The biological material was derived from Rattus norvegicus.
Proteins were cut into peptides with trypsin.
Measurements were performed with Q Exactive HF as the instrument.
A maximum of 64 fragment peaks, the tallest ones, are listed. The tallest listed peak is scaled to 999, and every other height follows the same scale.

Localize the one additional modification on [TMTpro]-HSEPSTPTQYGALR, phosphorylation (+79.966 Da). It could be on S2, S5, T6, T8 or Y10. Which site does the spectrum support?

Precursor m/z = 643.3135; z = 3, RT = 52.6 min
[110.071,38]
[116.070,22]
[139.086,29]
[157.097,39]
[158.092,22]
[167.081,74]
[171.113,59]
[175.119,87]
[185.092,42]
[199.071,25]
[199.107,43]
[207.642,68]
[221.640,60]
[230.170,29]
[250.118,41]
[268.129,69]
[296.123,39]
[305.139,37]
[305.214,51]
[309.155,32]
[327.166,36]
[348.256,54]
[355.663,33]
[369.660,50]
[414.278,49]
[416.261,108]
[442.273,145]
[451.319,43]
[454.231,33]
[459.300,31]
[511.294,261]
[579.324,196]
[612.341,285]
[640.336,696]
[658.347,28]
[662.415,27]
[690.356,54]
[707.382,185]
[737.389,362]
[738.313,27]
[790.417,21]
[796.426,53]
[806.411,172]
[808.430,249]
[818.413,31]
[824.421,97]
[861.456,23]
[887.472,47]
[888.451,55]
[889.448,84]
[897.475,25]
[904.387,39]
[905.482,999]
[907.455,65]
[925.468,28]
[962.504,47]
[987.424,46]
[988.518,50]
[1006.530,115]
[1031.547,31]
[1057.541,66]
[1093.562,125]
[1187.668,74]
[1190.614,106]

With the modification at S2, the peptide reads [TMTpro]-HS[Phospho]EPSTPTQYGALR. Putting the modification on S2 matches b3^2+ at 369.660, y10 at 1093.562 and y11 at 1190.614; putting it on S5 does not. y9 at 1006.530, y10 at 1093.562 and y11 at 1190.614 will fit S2 but will not fit T6. Localization to S2 is in line with y7 at 808.430, y8 at 905.482 and y10 at 1093.562; localization to T8 is not.

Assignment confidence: 99%
Ion assignments: 110.071 [immonium H], 157.097 [PS-CO internal], 158.092 [y1-NH3], 167.081 [PS-H2O internal], 171.113 [TP-CO internal], 175.119 [y1], 185.092 [PS internal], 199.107 [TP internal], 221.640 [b1^2+], 305.139 [b2^2+], 305.214 [intact tag], 309.155 [PTQ-H2O internal], 327.166 [PTQ internal], 369.660 [b3^2+], 414.278 [a1], 416.261 [y4], 442.273 [b1], 511.294 [b2-H3PO4], 579.324 [y5], 640.336 [b3-H3PO4], 690.356 [y6-NH3], 707.382 [y6], 737.389 [b4-H3PO4], 738.313 [b3], 790.417 [y7-H2O], 808.430 [y7], 824.421 [b5-H3PO4], 887.472 [y8-H2O], 888.451 [y8-NH3], 904.387 [b5-H2O], 905.482 [y8], 925.468 [b6-H3PO4], 988.518 [y9-H2O], 1006.530 [y9], 1093.562 [y10], 1190.614 [y11]